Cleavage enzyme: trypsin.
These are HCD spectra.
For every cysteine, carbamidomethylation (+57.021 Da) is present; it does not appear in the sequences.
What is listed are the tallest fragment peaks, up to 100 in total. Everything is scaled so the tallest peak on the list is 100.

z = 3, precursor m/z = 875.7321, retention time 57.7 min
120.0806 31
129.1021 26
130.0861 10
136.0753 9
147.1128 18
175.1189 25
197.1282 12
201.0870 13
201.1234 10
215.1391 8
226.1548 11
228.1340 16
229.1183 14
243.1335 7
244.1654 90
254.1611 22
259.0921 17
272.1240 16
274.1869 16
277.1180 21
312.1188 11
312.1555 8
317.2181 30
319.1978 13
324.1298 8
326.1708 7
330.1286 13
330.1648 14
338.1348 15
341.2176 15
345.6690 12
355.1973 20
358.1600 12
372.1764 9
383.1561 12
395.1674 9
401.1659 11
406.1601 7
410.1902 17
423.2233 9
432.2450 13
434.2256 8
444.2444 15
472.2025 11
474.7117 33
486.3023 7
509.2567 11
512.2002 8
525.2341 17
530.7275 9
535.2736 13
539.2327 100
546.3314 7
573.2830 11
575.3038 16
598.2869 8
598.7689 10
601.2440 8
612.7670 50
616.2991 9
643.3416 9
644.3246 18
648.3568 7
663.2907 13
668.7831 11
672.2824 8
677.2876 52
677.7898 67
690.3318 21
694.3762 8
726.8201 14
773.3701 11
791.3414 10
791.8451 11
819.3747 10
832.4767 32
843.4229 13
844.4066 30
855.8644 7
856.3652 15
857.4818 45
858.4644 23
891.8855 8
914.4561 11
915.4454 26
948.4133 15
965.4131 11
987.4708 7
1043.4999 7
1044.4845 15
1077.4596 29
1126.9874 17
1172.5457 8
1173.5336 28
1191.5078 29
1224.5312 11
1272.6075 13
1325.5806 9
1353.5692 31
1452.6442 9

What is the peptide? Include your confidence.
RPSPHDEEEFEVEEAAEAQ[+0.9840]AEPK (confidence 0.95)

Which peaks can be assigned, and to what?
b9^2 (539.2327), y2 (244.1654), b11^2 iso1 (677.7898), b11^2 (677.2876), b10^2 (612.7670), b8^2 (474.7117), b11 (1353.5692), immonium F (120.0806), y8 (844.4066), b21^2 (1191.5078), b9 (1077.4596), y11 (1173.5336), y1-H2O (129.1021), y9 (915.4454), b2 (254.1611), b6 (690.3318), internal EF (277.1180), y3-H2O (355.1973), y1 (147.1128), y6 (644.3246), internal EE (259.0921), b7^2 (410.1902), b20^2 (1126.9874), b5 (575.3038), internal EAA (272.1240), y4 (444.2444), y10 (1044.4845), b8 (948.4133), b14^2 iso1 (856.3652), internal EV (229.1183), b12^2 (726.8201), internal EA (201.0870), internal EEA (330.1286), b6^2 (345.6690), internal EVE (358.1600), internal EEAA (401.1659), y2-H2O (226.1548), b13^2 iso1 (791.8451), y5 (573.2830), b10 (1224.5312), internal EEA-H2O (312.1188), y7 (773.3701), y1-NH3 (130.0861), internal EV-CO (201.1234), b13^2 (791.3414), b7 (819.3747), a11 (1325.5806), b12 (1452.6442), internal EEF (406.1601), b14^2 (855.8644)

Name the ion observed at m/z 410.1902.
The peak at m/z 410.1902 is b7^2: the first 7 residues (RPSPHDE), charge 2+.